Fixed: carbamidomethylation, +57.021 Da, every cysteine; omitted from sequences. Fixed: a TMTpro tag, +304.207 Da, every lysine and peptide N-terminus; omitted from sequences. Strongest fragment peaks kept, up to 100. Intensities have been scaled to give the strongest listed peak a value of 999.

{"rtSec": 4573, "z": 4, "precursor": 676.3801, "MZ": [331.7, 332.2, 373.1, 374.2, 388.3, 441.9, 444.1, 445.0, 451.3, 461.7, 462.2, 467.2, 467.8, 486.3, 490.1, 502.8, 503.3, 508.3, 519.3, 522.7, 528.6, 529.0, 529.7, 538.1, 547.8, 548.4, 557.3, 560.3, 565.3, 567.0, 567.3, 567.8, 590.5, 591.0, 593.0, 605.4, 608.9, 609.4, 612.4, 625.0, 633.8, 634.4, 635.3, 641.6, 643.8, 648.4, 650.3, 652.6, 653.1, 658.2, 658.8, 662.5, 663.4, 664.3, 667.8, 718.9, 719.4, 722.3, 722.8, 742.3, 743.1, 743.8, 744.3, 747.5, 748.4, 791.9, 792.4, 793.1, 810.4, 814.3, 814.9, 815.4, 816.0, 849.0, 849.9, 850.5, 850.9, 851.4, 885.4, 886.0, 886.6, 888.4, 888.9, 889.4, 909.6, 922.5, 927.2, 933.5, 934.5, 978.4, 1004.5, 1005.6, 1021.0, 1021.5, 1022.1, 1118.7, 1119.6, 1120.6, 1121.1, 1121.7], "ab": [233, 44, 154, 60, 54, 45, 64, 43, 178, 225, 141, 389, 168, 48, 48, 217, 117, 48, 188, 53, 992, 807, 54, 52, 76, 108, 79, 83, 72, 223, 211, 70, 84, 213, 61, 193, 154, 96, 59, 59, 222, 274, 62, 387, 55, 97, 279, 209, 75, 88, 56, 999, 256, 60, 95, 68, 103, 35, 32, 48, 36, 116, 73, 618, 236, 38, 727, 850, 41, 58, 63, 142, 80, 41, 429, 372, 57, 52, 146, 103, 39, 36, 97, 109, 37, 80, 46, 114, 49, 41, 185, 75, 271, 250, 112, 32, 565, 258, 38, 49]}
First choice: TVEIWADPYGGDKPNK (confident, 99%)
Chemical formula: C105[13C]21H195N23[15N]6O35 | Calculated monoisotopic mass: 2701.4897 Da | Error: +0.6 ppm | Matched intensity: 43% | Bonds covered: 9 of 15 | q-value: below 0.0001 | Species: Streptomyces formicae | Precursor neutral mass: 2701.491 Da | Residues whose order the peaks leave open: T1-E3, I4-W5, Y9-G11, D12-K13
Labelled peaks: 451.3 -> y1, 565.3 -> y2, 662.5 -> y3, 605.4 -> y5++, 743.8 -> y8++, 792.4 -> y9++, 528.6 -> y9+++, 849.9 -> y10++, 567.3 -> y10+++, 885.4 -> y11++, 591.0 -> y11+++, 634.4 -> b3, 933.5 -> b5, 1004.5 -> b6, 1119.6 -> b7, 608.9 -> b8++, 1021.0 -> b13++, 747.5 -> b4 or b11++, 635.3 -> b3 iso1, 663.4 -> y3 iso1, 934.5 -> b5 iso1, 1005.6 -> b6 iso1, 1120.6 -> b7 iso1

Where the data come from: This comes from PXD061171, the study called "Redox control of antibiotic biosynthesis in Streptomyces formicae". The material is from Streptomyces formicae. Sample conditions: material: whole-cell biomass; medium: SFM agar; time: 5 days growth. The peptides result from digestion with trypsin. Recorded with CID fragmentation (instrument: Orbitrap Eclipse). Expect fragment mass errors of up to 0.5 m/z.